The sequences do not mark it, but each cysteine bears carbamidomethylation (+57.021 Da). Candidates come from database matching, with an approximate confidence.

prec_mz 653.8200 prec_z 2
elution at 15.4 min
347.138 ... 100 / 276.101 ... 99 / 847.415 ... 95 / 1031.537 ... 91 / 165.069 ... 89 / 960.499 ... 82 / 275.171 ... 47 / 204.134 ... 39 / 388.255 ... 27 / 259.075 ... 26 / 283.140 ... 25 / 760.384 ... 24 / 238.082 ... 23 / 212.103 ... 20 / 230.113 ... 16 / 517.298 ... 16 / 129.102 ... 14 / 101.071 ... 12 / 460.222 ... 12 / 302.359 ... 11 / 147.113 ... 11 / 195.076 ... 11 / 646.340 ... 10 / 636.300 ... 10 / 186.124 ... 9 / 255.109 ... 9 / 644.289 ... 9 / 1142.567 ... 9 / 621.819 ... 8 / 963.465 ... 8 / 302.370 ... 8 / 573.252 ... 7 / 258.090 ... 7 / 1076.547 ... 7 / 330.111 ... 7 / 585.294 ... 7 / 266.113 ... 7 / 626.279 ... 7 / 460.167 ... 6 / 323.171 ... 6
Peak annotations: 147.113 y1+ +K | 204.134 y2+ +G | 275.171 y3+ +A | 388.255 y4+ +L | 517.298 y5+ +E | 646.340 y6+ +E | 760.384 y7+ +N | 847.415 y8+ +S | 960.499 y9+ +L | 1031.537 y10+ +A | 276.101 b2+ +M[+15.9949]Q | 347.138 b3+ +A | 460.222 b4+ +L | 129.102 y1-H2O+ | 186.124 y2-H2O+ | 1142.567 y11-NH3+ | 212.103 b2-CH4SO+ | 258.090 b2-H2O+ | 259.075 b2-NH3+ | 283.140 b3-CH4SO+ | 330.111 b3-NH3+ | 621.819 precursor-CH4SO++ | 460.167 int(SNEE) | 101.071 immonium Q
Rank 1: M[+15.9949]QALSNEELAGK (confidence 0.99)
Monoisotopic mass: 1305.6235 Da; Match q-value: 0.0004; From protein: Protein translocase subunit SecA (secA, Q5ZVH7); Protein positions: 35-46; Protein's organism: Legionella pneumophila; Neutral mass: 1305.625 Da

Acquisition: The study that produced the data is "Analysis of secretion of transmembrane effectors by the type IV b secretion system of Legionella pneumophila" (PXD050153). Origin (species): Legionella pneumophila. The peptides come from proteins digested with trypsin. Instrument = Q Exactive; fragmentation = HCD.